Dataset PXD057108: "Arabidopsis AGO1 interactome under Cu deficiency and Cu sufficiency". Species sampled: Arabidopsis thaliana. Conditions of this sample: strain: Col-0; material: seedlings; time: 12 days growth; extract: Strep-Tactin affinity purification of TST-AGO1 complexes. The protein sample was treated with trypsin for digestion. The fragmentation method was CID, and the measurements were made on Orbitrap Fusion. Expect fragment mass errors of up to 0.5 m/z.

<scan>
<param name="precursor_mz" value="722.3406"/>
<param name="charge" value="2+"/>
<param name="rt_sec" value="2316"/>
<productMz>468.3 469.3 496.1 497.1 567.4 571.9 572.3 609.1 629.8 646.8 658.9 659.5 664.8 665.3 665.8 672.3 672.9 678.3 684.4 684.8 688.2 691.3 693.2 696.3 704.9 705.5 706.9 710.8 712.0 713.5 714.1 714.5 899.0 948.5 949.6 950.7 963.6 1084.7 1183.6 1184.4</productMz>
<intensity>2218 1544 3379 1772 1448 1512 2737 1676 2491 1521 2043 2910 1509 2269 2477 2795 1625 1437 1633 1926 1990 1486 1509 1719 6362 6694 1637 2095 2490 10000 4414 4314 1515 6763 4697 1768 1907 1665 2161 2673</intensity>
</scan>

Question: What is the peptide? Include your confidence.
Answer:
1. DADGHPC[Carbamidomethyl]FALVNK, secure

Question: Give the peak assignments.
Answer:
691.3 y6
948.5 y8
571.9 y10++
664.8 y12++
496.1 b5
1183.6 b11
713.5 precursor-H2O++
949.6 y8 iso1

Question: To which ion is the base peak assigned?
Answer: The peak at m/z 713.5 is assigned to precursor-H2O++, which represents the whole peptide after loss of water.

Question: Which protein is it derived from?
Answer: Ricin B-like lectin EULS3 (EULS3, Q945P1), residues 214 to 226 (shared; other genes: 2).

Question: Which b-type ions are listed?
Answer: b5 and b11.

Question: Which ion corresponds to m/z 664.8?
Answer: Identity of m/z 664.8: y12++ - the last 12 residues (ADGHPCFALVNK), charge 2+.